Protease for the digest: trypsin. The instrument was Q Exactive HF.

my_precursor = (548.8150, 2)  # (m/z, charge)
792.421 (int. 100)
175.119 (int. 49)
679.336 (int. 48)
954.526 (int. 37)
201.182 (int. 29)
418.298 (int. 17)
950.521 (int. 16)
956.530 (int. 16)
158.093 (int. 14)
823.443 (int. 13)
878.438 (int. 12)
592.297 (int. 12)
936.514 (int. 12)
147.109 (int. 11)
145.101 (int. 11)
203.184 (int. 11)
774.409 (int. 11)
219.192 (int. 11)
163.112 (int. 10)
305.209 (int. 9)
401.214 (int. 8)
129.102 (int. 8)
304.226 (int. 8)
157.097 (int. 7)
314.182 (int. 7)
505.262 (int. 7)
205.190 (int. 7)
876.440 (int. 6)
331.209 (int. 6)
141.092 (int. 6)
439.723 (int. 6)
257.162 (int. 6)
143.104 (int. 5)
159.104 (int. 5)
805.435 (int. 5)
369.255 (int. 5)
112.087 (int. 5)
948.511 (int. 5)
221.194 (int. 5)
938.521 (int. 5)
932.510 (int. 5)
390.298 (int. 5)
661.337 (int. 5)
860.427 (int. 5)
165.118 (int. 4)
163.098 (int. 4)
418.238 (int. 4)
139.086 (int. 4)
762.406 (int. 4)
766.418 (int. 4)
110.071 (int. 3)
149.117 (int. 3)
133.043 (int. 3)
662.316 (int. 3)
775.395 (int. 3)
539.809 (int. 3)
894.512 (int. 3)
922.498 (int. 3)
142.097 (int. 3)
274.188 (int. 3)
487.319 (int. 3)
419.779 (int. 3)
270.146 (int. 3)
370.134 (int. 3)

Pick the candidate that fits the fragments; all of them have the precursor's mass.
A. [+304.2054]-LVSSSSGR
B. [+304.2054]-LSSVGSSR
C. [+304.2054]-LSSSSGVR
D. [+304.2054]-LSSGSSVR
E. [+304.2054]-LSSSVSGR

C, which is [+304.2054]-LSSSSGVR.

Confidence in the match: confident
Peak assignments: {"Imm-R-NH3": 112.087, "y1-NH3+": 158.093, "y1+": 175.119, "y2-NH3+": 257.162, "y2+": 274.188, "cleaved tag": 305.209, "y3-NH3+": 314.182, "y3+": 331.209, "a1+": 390.298, "y4-NH3+": 401.214, "y4+": 418.238, "b1+": 418.298, "b2-H2O+": 487.319, "p-H2O++": 539.809, "y6+": 592.297, "y7-H2O+": 661.337, "y7-NH3+": 662.316, "y7+": 679.336, "b5+": 766.418, "b6-H2O+": 805.435, "b6+": 823.443, "a7+": 894.512, "b7+": 922.498}